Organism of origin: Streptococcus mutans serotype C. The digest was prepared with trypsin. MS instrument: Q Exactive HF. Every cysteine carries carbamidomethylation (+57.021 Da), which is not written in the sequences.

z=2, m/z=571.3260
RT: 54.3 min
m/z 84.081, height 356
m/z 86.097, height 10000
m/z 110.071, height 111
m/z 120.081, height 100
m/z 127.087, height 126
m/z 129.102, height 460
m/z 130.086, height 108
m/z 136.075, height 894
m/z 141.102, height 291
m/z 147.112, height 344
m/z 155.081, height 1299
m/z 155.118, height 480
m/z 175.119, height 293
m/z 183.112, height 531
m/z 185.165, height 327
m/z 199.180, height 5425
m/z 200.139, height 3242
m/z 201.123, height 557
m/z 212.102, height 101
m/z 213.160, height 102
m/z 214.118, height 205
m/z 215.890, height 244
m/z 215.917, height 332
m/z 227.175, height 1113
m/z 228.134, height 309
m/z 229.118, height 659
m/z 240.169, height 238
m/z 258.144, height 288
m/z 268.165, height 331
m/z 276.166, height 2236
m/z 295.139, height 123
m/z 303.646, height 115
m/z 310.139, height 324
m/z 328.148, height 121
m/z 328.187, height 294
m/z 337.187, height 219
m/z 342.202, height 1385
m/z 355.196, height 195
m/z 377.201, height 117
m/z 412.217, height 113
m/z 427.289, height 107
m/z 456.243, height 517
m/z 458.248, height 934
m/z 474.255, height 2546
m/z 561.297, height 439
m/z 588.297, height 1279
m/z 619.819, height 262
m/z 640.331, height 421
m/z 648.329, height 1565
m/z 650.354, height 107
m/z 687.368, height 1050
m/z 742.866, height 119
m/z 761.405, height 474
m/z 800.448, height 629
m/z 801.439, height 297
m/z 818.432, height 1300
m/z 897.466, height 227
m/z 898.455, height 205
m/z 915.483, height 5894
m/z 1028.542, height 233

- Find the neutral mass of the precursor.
  1140.637 Da. Working: subtract the proton mass 1.00728 from the m/z, then multiply by 2.

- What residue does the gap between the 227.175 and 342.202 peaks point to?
  It works out to 115.027, which fits aspartate (D) (residue mass 115.027).

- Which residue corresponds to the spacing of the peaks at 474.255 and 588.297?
  The observed gap, 114.042, agrees with the residue mass of asparagine (N), 114.043.

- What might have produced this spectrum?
  1. LIDIVNPTQ(+0.98)K	confident

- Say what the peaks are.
  86.097 imm L/I, 915.483 y8, 199.180 a2, 474.255 y4, 342.202 b3, 588.297 y5, 227.175 b2, 687.368 y6, 458.248 y8^2, 229.118 internal ID, 800.448 y7, 201.123 internal ID-CO, 456.243 y4-H2O, 129.102 y1-H2O, 84.081 imm K-NH3, 147.112 y1, 185.165 internal IV-CO, 310.139 internal PTQ(+0.98)-H2O, 328.187 internal DIV, 258.144 y2-H2O, 897.466 y8-H2O, 898.455 y8-NH3, 214.118 internal VN, 328.148 internal PTQ(+0.98), 377.201 y3, 412.217 internal VNPT, 130.086 y1-NH3, 213.160 internal IV, 212.102 internal NP

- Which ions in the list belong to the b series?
  b2 and b3.

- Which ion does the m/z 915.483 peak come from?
  What appears at m/z 915.483 is y8, namely the last 8 residues (DIVNPTQK), charge 1+.